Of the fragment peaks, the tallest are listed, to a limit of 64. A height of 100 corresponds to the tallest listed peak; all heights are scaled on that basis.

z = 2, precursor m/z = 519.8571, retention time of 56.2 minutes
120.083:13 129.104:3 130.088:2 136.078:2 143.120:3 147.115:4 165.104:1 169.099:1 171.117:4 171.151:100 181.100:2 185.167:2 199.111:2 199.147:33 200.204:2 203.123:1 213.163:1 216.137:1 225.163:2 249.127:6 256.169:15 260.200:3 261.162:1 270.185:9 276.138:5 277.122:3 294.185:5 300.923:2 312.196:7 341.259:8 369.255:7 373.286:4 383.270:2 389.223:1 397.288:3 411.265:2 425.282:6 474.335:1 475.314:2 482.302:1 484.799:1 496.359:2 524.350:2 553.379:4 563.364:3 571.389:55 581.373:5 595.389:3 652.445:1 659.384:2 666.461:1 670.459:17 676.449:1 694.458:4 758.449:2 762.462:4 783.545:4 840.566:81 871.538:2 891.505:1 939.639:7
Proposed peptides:
- VVGLVPTLLK, probability 0.99
Mods: none
Calculated monoisotopic mass: 1037.6849 Da
Error: +14.2 ppm
Intensity explained: 82%
Bonds covered: 9 of 9
Source protein: Septation ring formation regulator EzrA (ezrA, A0AAW9JUH8)
Position in protein: 214-223
Taxon: Carnobacterium maltaromaticum
Order taken from the database: none
Ions assigned: 171.151 a2, 840.566 y8, 571.389 y5, 199.147 b2, 670.459 y6, 256.169 b3, 270.185 int. VGL, 341.259 a4, 369.255 b4, 312.196 int. PTL, 939.639 y9, 425.282 int. PTLL, 294.185 int. PTL-H2O, 553.379 y5-H2O, 783.545 y7, 147.115 y1, 373.286 y3, 260.200 y2, 129.104 y1-H2O, 383.270 y7-H2O++, 199.111 int. PT, 185.167 int. LV-CO, 181.100 int. PT-H2O, 130.088 y1-NH3, 411.265 int. LVPT, 474.335 y4, 652.445 y6-H2O, 213.163 int. LV

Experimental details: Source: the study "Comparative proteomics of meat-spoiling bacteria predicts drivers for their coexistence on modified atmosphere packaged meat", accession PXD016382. Conditions of this sample: material: bacterial cells; medium: meat simulation medium; time: exponential growth phase. Proteins were proteolysed with trypsin. The peptide ions were fragmented by HCD; the mass spectrometer was Q Exactive HF-X.